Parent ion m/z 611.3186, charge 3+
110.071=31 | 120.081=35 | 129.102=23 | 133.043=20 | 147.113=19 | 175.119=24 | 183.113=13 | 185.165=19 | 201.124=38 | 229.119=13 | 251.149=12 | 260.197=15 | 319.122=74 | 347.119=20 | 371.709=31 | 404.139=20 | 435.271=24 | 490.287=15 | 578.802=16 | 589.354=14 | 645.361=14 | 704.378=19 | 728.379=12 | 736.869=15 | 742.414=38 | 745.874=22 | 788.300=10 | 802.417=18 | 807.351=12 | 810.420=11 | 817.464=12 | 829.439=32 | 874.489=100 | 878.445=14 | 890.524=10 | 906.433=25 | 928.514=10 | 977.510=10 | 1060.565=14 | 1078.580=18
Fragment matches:
Imm-H	110.071
Imm-F	120.081
y_1	175.119
a_2	201.124
b_2	229.119
y_12-H2O^2	736.869
y_12^2	745.874
y_13^2	802.417
y_6	878.445
y_8-H2O	1060.565
y_8	1078.580
Sequences that fit: {"EVLSSTHTVQLEWFR": "90%"}
Modifications: none; Elemental formula: C83H126N22O25; Explained intensity: 27%; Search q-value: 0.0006; Precursor neutral mass: 1830.934 Da; Order not shown by the fragments: E1-V2, S4-H7, T8-V9, Q10-F14
Apparently also in the isolation window: C[Carbamidomethyl]WGLDVTELK [z=2] - y_1 147.113, y_2 260.197, b_2 347.119, b_3 404.139, y_4 490.287, y_5 589.354, y_7 817.464, y_8 874.489

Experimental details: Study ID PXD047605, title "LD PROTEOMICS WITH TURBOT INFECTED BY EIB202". Biological source: Scophthalmus maximus. Recorded for this sample: material: liver lipid droplets; time: 48 hours post-injection; treatment: PBS injection (control). The sample was digested using trypsin. Spectra were acquired by HCD fragmentation; the instrument was Q Exactive HF.